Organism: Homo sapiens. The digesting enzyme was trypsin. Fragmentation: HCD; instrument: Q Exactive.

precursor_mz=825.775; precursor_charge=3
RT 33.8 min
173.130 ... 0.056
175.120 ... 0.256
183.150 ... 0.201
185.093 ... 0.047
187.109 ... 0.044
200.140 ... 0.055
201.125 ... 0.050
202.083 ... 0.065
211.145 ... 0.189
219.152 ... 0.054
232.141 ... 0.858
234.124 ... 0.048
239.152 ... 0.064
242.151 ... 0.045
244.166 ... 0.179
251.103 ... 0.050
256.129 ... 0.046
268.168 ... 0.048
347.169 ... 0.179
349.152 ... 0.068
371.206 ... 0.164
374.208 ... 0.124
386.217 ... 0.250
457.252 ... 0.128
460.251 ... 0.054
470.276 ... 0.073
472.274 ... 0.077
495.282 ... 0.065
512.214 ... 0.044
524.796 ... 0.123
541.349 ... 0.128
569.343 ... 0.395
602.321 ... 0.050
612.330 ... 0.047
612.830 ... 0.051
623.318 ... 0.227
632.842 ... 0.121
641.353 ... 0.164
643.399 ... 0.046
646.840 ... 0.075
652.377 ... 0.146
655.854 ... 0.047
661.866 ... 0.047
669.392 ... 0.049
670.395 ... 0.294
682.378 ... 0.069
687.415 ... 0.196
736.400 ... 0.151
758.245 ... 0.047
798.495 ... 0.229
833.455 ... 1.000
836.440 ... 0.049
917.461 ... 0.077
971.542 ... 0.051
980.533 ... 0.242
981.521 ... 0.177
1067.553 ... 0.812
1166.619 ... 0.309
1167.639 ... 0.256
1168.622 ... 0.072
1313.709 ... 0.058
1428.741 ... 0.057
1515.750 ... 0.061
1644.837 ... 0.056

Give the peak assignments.
internal VT-CO (173.13); y(1) (175.12); internal PL-CO (183.15); internal VS (187.11); internal VT (201.13); internal SN (202.08); internal PL (211.15); y(2) (232.14); b(2)-NH3 (239.15); internal YS (251.10); y(3) (347.17); internal SNF (349.15); b(3) (371.21); internal PLY (374.21); y(4) (460.25); b(4) (470.28); b(8)-H2O 2+ (472.27); internal YSNF (512.21); b(9) 2+ (524.80); a(5) (541.35); b(5) (569.34); internal PLYLN(deam) (602.32); y(5) (623.32); b(11)-NH3 2+ (646.84); b(6)-H2O (652.38); b(6) (670.40); y(6) (736.40); b(7) (798.50); y(7) (833.46); y(8) (980.53); y(9) (1067.55); y(10) (1166.62); y(11) (1313.71)

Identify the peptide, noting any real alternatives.
- VRDVVTKYSNFVSFPLYLN(deam)GR, probability 99%

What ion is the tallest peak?
m/z 833.455 is assigned as y(7), that is, the last 7 residues (PLYLNGR), charge 1+.

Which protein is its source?
Heat shock protein 75 kDa, mitochondrial (TRAP1, Q12931), residues 270 to 290.

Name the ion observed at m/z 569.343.
The ion b(5) gives the peak at m/z 569.343; it corresponds to the first 5 residues (VRDVV), charge 1+.

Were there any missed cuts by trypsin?
2 left uncut: after R2 and K7.